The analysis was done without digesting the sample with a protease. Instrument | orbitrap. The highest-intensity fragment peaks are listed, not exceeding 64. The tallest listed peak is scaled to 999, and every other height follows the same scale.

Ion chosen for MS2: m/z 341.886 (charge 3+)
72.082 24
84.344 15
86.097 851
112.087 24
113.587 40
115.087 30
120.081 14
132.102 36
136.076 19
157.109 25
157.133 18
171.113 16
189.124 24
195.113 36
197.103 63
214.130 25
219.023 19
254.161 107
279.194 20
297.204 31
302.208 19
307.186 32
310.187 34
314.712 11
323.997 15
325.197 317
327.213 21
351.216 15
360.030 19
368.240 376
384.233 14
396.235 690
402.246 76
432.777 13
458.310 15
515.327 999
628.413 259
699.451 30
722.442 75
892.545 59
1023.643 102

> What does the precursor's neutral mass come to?
Using (m/z − 1.00728) × 3, the mass is 1022.636 Da.

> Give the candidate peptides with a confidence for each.
RPAALGRLGL (confident)

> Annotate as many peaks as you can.
86.097 is immonium L/I | 112.087 is immonium R-NH3 | 132.102 is y1 | 171.113 is y2-H2O | 189.124 is y2 | 214.130 is int. GR | 254.161 is b2 | 297.204 is a3 | 302.208 is y3 | 307.186 is b3-H2O | 314.712 is y6 2+ | 325.197 is b3 | 327.213 is int. LGR | 368.240 is a4 | 384.233 is int. GRLG | 396.235 is b4 | 458.310 is y4 | 515.327 is y5 | 628.413 is y6 | 699.451 is y7 | 722.442 is b7 | 892.545 is b9 | 1023.643 is precursor

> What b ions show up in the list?
b2, b3, b4, b7 and b9.

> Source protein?
Solute carrier family 67 member A1 (SLC67A1, Q96BI1), residues 149 to 158.